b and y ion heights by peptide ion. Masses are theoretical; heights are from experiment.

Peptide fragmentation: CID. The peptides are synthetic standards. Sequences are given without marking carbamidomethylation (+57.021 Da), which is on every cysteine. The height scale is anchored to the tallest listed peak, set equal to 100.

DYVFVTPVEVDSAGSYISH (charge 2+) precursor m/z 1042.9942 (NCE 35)
356.19: 1 [y3]
378.17: 9 [b3]
519.26: 2 [y4]
525.23: 13 [b4]
606.29: 4 [y5]
624.30: 19 [b5]
663.31: 10 [y6]
680.82: 7 [y13++]
725.35: 26 [b6]
731.35: 7 [y14++]
734.35: 4 [y7]
821.38: 9 [y8]
822.40: 5 [b7]
854.41: 22 [y16++]
903.95: 5 [y17++]
921.47: 4 [b8]
936.41: 16 [y9]
985.48: 2 [y18++]
1149.58: 6 [b10]
1164.52: 13 [y11]
1263.59: 2 [y12]
1264.61: 3 [b11]
1351.64: 2 [b12]
1360.64: 100 [y13]
1422.68: 3 [b13]
1461.69: 62 [y14]
1479.70: 1 [b14]
1560.75: 9 [y15]
1566.73: 1 [b15]
1707.82: 4 [y16]
1842.88: 1 [b17]

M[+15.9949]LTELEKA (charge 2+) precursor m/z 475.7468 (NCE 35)
218.15: 21 [y2]
230.64: 3 [y4++]
261.13: 44 [b2]
345.69: 4 [y6++]
347.19: 16 [y3]
362.17: 11 [b3]
402.23: 2 [y7++]
431.22: 20 [b7++]
460.28: 22 [y4]
491.22: 5 [b4]
589.32: 21 [y5]
604.30: 9 [b5]
690.37: 100 [y6]
733.34: 35 [b6]
803.45: 6 [y7]
861.44: 3 [b7]

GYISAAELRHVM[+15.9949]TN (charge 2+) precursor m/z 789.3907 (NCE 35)
334.18: 2 [b3]
381.14: 9 [y3]
421.21: 2 [b4]
443.73: 2 [y7++]
480.21: 3 [y4]
492.25: 2 [b5]
543.77: 5 [y9++]
549.79: 7 [b10++]
563.28: 5 [b6]
579.29: 7 [y10++]
599.32: 26 [b11++]
617.27: 29 [y5]
622.81: 19 [y11++]
672.84: 100 [b12++]
679.35: 12 [y12++]
692.33: 9 [b7]
723.36: 62 [b13++]
760.88: 24 [y13++]
773.37: 31 [y6]
805.41: 5 [b8]
886.46: 24 [y7]
961.51: 38 [b9]
1015.50: 21 [y8]
1086.54: 22 [y9]
1098.57: 22 [b10]
1157.57: 5 [y10]
1197.64: 43 [b11]
1244.61: 12 [y11]
1344.67: 5 [b12]

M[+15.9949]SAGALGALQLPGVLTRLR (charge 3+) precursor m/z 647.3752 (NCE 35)
235.07: 14 [b2]
288.20: 5 [y2]
306.11: 12 [b3]
363.13: 3 [b4]
434.17: 7 [b5]
456.29: 5 [y8++]
512.83: 8 [y9++]
547.25: 12 [b6]
576.86: 14 [y10++]
604.28: 3 [b7]
633.41: 27 [y11++]
668.92: 12 [y12++]
675.31: 2 [b8]
697.44: 93 [y13++]
753.98: 53 [y14++]
788.40: 2 [b9]
789.50: 19 [y15++]
818.01: 100 [y16++]
853.53: 100 [y17++]
897.04: 10 [y18++]

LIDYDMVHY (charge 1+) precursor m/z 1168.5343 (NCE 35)
418.21: 5 [y3]
549.25: 11 [y4]
620.29: 5 [b5]
664.28: 6 [y5]
751.33: 11 [b6]
827.34: 29 [y6]
850.40: 25 [b7]
942.37: 23 [y7]
987.46: 100 [b8]
1055.45: 1 [y8]

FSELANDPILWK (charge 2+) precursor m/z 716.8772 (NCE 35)
235.11: 5 [b2]
333.19: 26 [y2]
364.15: 14 [b3]
443.25: 2 [y7++]
446.28: 22 [y3]
477.23: 19 [b4]
478.76: 2 [y8++]
535.31: 3 [y9++]
548.27: 18 [b5]
559.36: 4 [y4]
599.83: 24 [y10++]
656.41: 54 [y5]
662.31: 9 [b6]
771.44: 34 [y6]
777.34: 25 [b7]
874.39: 12 [b8]
885.48: 87 [y7]
956.52: 100 [y8]
987.48: 19 [b9]
1069.60: 33 [y9]
1100.56: 29 [b10]
1198.65: 12 [y10]
1285.68: 4 [y11]
1286.64: 26 [b11]

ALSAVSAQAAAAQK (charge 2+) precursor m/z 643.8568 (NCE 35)
185.13: 1 [b2]
272.16: 3 [b3]
275.17: 10 [y2]
343.20: 9 [b4]
346.21: 45 [y3]
379.71: 1 [y8++]
417.25: 96 [y4]
442.27: 39 [b5]
472.76: 2 [y10++]
488.28: 37 [y5]
508.28: 2 [y11++]
529.30: 15 [b6]
551.80: 17 [y12++]
559.32: 28 [y6]
600.34: 14 [b7]
608.34: 3 [y13++]
687.38: 37 [y7]
728.39: 16 [b8]
758.42: 34 [y8]
799.43: 22 [b9]
845.45: 100 [y9]
870.47: 61 [b10]
941.51: 45 [b11]
944.52: 21 [y10]
1012.54: 20 [b12]
1015.55: 4 [y11]
1102.59: 9 [y12]
1140.60: 23 [b13]

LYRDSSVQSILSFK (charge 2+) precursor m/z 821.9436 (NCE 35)
277.15: 4 [b2]
294.18: 23 [y2]
381.21: 55 [y3]
411.74: 2 [y7++]
433.26: 13 [b3]
475.24: 5 [b8++]
494.30: 56 [y4]
504.79: 4 [y9++]
518.76: 12 [b9++]
548.28: 32 [b4]
575.30: 11 [b10++]
605.82: 4 [y11++]
607.38: 17 [y5]
631.84: 6 [b11++]
635.31: 16 [b5]
675.36: 15 [b12++]
683.87: 10 [y12++]
694.41: 45 [y6]
722.35: 15 [b6]
748.89: 20 [b13++]
765.40: 12 [y13++]
921.54: 13 [y8]
949.47: 54 [b8]
1008.57: 12 [y9]
1036.51: 40 [b9]
1095.60: 32 [y10]
1149.59: 82 [b10]
1210.63: 17 [y11]
1262.67: 100 [b11]
1349.71: 52 [b12]
1366.73: 2 [y12]
1496.77: 29 [b13]